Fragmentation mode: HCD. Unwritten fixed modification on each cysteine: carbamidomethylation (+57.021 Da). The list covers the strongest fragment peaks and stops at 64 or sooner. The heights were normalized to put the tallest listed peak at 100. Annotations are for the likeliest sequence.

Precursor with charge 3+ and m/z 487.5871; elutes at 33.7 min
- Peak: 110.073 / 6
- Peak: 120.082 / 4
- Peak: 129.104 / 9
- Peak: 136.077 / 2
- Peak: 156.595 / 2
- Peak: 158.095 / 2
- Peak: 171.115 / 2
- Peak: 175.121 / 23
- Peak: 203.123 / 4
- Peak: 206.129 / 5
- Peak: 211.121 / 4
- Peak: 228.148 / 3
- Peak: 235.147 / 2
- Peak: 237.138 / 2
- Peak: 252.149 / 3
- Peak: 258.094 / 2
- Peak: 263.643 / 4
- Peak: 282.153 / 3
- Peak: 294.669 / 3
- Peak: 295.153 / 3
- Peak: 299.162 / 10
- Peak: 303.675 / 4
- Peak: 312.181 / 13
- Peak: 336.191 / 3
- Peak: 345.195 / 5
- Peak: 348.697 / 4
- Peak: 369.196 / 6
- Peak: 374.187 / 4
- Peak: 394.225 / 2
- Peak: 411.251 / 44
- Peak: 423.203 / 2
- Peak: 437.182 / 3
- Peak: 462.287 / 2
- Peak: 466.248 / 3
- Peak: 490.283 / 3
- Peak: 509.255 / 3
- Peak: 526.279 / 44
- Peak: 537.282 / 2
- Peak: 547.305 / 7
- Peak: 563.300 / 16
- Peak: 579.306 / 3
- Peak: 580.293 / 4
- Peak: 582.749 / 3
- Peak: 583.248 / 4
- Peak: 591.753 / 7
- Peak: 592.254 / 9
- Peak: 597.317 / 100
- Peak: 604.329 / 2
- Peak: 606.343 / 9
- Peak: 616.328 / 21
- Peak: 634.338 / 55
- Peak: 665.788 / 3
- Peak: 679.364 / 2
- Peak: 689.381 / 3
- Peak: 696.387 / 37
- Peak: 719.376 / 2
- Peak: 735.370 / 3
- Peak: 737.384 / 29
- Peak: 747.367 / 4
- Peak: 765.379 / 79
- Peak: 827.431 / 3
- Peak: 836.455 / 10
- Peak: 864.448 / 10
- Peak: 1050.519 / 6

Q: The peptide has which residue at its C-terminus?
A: Arginine (R).

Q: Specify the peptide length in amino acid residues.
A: Its length is 13 residues.

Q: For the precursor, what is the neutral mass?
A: 1459.739 Da, the result of (m/z minus 1.00728) times 3.

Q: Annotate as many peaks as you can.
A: y1 at 175.12, y2 at 312.18, y2++ at 156.60, y3 at 411.25, y3++ at 206.13, y4 at 526.28, y4++ at 263.64, y5 at 597.32, y5++ at 299.16, y6 at 696.39, y6++ at 348.70, y7 at 827.43, b2 at 228.15, b4 at 490.28, b5 at 547.31, b6 at 634.34, b7 at 765.38, b8 at 864.45, b10 at 1050.52, y1-NH3 at 158.10, y2-NH3 at 295.15, y3-NH3 at 394.23, y4-NH3 at 509.26, y5-H2O at 579.31, y5-NH3 at 580.29, y6-NH3 at 679.36, b2-NH3 at 211.12, b3-NH3 at 374.19, b6-H2O at 616.33, b7-H2O at 747.37, a4 at 462.29, a6 at 606.34, a7 at 737.38, a8 at 836.46, internal VA at 171.12, internal VH at 237.14, internal ADVH at 423.20, immonium H at 110.07, immonium Y at 136.08

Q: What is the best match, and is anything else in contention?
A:
1. ARYVGSMVADVHR	very high, 99%